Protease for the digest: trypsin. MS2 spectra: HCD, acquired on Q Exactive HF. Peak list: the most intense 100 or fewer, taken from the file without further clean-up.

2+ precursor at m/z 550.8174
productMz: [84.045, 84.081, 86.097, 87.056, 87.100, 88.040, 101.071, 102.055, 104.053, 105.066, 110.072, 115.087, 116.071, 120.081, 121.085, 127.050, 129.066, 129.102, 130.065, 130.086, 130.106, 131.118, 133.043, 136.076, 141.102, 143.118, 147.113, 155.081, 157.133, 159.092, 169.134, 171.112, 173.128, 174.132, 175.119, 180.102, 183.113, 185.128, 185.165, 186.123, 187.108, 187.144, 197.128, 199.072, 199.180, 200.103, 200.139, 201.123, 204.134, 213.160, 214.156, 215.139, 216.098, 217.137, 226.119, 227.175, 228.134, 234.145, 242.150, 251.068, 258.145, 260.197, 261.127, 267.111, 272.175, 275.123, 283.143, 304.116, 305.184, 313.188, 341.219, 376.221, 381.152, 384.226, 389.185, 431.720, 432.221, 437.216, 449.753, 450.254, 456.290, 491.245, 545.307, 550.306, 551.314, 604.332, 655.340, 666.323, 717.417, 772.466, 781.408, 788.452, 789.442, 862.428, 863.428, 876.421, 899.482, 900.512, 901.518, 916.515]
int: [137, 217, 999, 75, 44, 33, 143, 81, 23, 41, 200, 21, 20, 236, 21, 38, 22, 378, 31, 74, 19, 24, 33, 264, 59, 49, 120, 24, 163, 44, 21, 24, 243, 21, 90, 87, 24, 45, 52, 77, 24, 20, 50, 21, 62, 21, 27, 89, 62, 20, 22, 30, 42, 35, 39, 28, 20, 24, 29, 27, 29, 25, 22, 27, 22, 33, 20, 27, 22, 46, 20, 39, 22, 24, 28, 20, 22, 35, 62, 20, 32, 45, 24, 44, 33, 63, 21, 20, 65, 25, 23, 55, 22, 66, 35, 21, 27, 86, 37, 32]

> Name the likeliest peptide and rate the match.
* AIQAILDATGK [very strong]

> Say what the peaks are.
- y(1), 147.113
- y(2), 204.134
- y(3), 305.184
- y(4), 376.221
- y(5), 491.245
- y(6), 604.332
- y(7), 717.417
- y(8), 788.452
- y(9), 916.515
- b(2), 185.128
- b(3), 313.188
- b(4), 384.226
- y(1)-H2O, 129.102
- y(1)-NH3, 130.086
- y(2)-H2O, 186.123
- y(2)-NH3, 187.108
- y(9)-NH3, 899.482
- y(9)-H2O++, 449.753
- a(2), 157.133
- immonium Q-NH3, 84.045
- immonium K-NH3, 84.081
- immonium L/I, 86.097
- immonium D, 88.040
- immonium Q, 101.071
- immonium L/I M+1, 87.100
- y(1)-H2O M+1, 130.106
- y(9)-H2O++ M+1, 450.254